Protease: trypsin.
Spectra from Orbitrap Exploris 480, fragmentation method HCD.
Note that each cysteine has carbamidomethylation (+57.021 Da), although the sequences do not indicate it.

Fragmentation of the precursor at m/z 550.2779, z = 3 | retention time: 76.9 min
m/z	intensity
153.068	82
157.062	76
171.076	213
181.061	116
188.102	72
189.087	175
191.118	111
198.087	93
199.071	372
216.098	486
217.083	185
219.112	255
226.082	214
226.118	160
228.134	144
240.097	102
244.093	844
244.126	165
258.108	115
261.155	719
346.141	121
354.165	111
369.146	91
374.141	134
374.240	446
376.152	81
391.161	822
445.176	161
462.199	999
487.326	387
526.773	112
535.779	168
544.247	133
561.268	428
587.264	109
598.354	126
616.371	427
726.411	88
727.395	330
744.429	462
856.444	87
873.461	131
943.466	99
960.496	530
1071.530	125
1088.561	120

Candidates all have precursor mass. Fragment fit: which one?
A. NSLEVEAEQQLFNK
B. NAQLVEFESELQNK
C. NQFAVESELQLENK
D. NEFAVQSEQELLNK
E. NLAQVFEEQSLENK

D.

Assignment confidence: very high
Peaks accounted for: internal SE-28 = 189.087; internal FA-28 = 191.118; internal SE-18 = 199.071; a2 = 216.098; internal SE = 217.083; internal FA = 219.112; b2-18 = 226.082; internal VQ = 228.134; internal EQ-18 = 240.097; b2 = 244.093; y2-17 = 244.126; internal EQ = 258.108; y2 = 261.155; b3-17 = 374.141; y3 = 374.240; b3 = 391.161; b4-17 = 445.176; b4 = 462.199; y4 = 487.326; y9-18^2+ = 535.779; b5-17 = 544.247; b5 = 561.268; y5-18 = 598.354; y5 = 616.371; y6-18 = 726.411; y6-17 = 727.395; y6 = 744.429; y7-17 = 856.444; y7 = 873.461; y8-17 = 943.466; y8 = 960.496; y9-17 = 1071.530; y9 = 1088.561